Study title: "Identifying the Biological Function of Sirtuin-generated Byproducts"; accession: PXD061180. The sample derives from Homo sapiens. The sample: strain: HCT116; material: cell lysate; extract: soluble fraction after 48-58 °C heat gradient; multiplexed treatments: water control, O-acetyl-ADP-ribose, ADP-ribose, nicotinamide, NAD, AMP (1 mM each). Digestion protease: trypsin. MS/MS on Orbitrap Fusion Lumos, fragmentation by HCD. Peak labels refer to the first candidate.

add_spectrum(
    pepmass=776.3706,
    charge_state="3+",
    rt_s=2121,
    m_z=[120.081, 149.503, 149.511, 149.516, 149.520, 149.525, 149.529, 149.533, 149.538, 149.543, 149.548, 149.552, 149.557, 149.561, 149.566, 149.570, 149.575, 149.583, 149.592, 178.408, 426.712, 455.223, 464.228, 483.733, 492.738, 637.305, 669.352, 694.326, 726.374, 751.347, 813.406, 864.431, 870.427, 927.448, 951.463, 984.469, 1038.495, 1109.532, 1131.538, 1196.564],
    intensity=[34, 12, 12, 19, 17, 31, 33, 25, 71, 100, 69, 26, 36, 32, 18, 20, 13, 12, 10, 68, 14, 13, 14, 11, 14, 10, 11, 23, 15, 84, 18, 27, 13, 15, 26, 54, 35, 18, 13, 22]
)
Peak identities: [(120.08, "immonium F"), (637.31, "y(7)"), (669.35, "b(4)"), (694.33, "y(8)"), (726.37, "b(5)"), (751.35, "y(9)"), (813.41, "b(6)"), (864.43, "y(10)"), (870.43, "b(7)"), (927.45, "b(8)"), (951.46, "y(11)"), (984.47, "b(9)"), (1038.50, "y(12)"), (1109.53, "y(13)"), (1131.54, "b(10)"), (1196.56, "y(14)")]
Peptide call: [+304.2071]-SYGGGSGGGFSASSLGGGFGGGSR (prob. 99%)
Chemical formula: C92[13C]7H148N28[15N]2O35
Precursor mass error: +0.0 ppm
Cleavages seen: 14 of 23
From protein: Keratin, type I cytoskeletal 9 (KRT9, P35527)
Protein positions: 72-95
Taxon: Homo sapiens
Measured neutral mass: 2326.090 Da
Termini: one end was not made by the enzyme
Order taken from the database: S1-G4, G18-R24